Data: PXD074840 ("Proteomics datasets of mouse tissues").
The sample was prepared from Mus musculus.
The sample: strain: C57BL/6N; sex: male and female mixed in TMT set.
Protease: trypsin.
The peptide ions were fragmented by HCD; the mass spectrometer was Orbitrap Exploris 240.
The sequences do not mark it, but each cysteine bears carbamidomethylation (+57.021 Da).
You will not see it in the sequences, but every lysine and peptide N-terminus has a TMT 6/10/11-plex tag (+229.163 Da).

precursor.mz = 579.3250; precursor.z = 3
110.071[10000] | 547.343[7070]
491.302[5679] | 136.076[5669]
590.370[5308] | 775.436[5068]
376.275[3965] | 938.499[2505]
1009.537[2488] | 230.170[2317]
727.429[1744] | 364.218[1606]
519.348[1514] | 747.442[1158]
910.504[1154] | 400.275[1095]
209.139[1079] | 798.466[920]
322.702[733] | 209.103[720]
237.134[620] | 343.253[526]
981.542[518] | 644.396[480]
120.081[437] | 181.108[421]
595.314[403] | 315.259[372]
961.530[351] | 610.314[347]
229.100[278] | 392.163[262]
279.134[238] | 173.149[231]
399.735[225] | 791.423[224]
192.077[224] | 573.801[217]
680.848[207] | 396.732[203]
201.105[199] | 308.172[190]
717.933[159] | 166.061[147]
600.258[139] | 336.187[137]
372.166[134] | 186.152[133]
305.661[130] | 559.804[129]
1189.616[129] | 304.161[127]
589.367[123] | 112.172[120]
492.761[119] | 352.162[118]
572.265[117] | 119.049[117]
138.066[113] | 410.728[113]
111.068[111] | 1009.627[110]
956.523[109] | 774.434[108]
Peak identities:
imm H: 110.071
imm F: 120.081
imm Y: 136.076
int(AH-CO): 181.108
int(PM-CO): 201.105
int(AH): 209.103
int(HV-CO): 209.139
int(PM): 229.100
intact tag: 230.170
int(HV): 237.134
int(AHV): 308.172
a1: 315.259
b1: 343.253
int(HVD): 352.162
y4^2: 364.218
int(YAH): 372.166
y1: 376.275
int(PMY): 392.163
y5^2: 399.735
b2: 400.275
y2: 491.302
a3: 519.348
b3: 547.343
b8^2: 573.801
y3: 590.370
y8^2: 595.314
int(PMYAH): 600.258
b4: 644.396
b10^2: 680.848
y4: 727.429
a5: 747.442
b5: 775.436
y5: 798.466
a6: 910.504
b6: 938.499
y6: 961.530
a7: 981.542
b7: 1009.537
y8: 1189.616
Leading candidate: LGFPMYAHVDK [99%]
Formula: C76[13C]8H128N16[15N]2O19S | Monoisotopic mass: 1734.9533 Da | Bond coverage: 10 of 10 | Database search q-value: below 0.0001 | Protein: Glycine N-acyltransferase-like protein Keg1 (Keg1, Q9DCY0) | Position in protein: 256-266 | Neutral mass: 1734.953 Da